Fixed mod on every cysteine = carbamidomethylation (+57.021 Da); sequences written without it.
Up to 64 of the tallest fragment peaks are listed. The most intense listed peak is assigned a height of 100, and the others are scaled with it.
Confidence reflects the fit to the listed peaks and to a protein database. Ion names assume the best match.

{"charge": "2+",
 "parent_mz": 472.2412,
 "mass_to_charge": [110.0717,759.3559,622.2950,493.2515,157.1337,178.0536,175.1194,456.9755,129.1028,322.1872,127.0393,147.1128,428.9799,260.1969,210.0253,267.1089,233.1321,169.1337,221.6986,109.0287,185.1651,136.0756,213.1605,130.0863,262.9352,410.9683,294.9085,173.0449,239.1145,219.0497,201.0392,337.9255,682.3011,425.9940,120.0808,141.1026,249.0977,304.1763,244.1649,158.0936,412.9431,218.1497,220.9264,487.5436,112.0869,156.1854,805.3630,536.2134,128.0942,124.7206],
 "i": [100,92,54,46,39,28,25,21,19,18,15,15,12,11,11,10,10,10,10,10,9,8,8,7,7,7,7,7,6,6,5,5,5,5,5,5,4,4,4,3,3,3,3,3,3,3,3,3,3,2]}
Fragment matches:
175.12  y1
493.25  y4
622.30  y5
759.36  y6
322.19  b3
158.09  y1-NH3
304.18  b3-H2O
157.13  a2
239.11  HE-CO internal
249.10  HE-H2O internal
267.11  HE internal
110.07  immonium H
112.09  immonium R-NH3
120.08  immonium F
Candidate sequences:
1. AIHEGFNR: 0.95
PTMs: none; Elemental formula: C41H62N14O12; Monoisotopic mass: 942.4672 Da; Precursor error: +0.7 ppm; Intensity explained: 58%; Observed mass: 942.468 Da; Order not fixed by the main ion series: A1-I2, G5-N7

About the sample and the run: Enzyme used for proteolysis: trypsin. Acquisition was done on Orbitrap Fusion. Fragments with a clear isotope pattern were recalculated as singly charged ions.